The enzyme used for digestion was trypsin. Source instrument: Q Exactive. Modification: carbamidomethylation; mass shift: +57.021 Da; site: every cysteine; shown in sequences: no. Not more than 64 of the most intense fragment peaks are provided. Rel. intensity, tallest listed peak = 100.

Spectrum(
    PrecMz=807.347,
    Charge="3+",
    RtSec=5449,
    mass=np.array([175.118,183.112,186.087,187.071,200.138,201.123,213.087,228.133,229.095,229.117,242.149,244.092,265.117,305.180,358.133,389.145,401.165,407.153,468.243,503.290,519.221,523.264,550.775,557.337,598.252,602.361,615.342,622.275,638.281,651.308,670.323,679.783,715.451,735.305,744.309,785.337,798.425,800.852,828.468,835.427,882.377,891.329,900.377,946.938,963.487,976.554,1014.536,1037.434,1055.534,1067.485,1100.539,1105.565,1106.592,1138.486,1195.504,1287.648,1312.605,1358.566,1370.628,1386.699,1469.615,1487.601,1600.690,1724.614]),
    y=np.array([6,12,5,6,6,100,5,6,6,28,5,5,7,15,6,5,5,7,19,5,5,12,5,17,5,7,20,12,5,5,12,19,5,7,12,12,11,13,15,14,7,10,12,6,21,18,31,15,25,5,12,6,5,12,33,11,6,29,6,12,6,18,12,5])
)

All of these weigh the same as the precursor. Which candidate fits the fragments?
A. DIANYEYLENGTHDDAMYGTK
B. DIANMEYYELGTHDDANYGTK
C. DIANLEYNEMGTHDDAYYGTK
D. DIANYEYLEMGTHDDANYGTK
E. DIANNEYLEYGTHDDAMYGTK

E, that is, DIANNEYLEYGTHDDAMYGTK. For the b and y ions, the match counts are 11 for A, 3 for B, 7 for C, 3 for D and 18 for E.

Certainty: 99%
Ions assigned:
* 186.087 = int(AN)
* 187.071 = int(DA)
* 201.123 = a2
* 229.095 = int(NN)
* 229.117 = b2
* 244.092 = int(NE)
* 305.180 = y3
* 358.133 = int(NNE)
* 389.145 = int(NEY-H2O)
* 407.153 = int(NEY)
* 468.243 = y4
* 519.221 = y9 2+
* 598.252 = y11 2+
* 670.323 = y6
* 679.783 = y12 2+
* 735.305 = y13-H2O 2+
* 744.309 = y13 2+
* 785.337 = y7
* 800.852 = y14 2+
* 882.377 = y15 2+
* 900.377 = y8
* 1037.434 = y9
* 1138.486 = y10
* 1195.504 = y11
* 1358.566 = y12
* 1469.615 = y13-H2O
* 1487.601 = y13
* 1600.690 = y14